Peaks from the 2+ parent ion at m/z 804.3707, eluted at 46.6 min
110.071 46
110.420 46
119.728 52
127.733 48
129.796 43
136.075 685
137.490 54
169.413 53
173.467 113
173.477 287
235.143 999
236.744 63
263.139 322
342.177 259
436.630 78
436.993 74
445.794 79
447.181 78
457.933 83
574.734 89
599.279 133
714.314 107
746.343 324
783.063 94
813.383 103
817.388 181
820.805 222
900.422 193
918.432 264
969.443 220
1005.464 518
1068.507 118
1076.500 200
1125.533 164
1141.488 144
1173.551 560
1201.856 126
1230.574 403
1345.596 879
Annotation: y3 +HVS = 342.18, y5 +QE = 599.28, y6 +F = 746.34, y7 +A = 817.39, y8 +T = 918.43, y9 +S = 1005.46, y10 +A = 1076.50, y11 +P = 1173.55, y12 +G = 1230.57, y13 +D = 1345.60, b2 +YV = 263.14, y8-H2O = 900.42, a2 = 235.14, Imm-H = 110.07, Imm-Y = 136.08
Possible sequences:
- YVDGPASTAFQEHVS (very strong, 99%)
Modifications: none
Monoisotopic mass: 1606.7264 Da
Precursor error: +0.3 ppm
Matched intensity: 70%
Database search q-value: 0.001
Protein: Lanosterol synthase (LSS, P48449)

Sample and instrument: The sample was sourced from Homo sapiens. Conditions of this sample: material: B lymphoblastoid cells (EBV-transformed), HLA-DQ8 immunopurified peptides; extract: anti-HLA-DQ immunoaffinity, acid elution. No digest: the peptides were measured without adding a protease. Instrument | Orbitrap Fusion.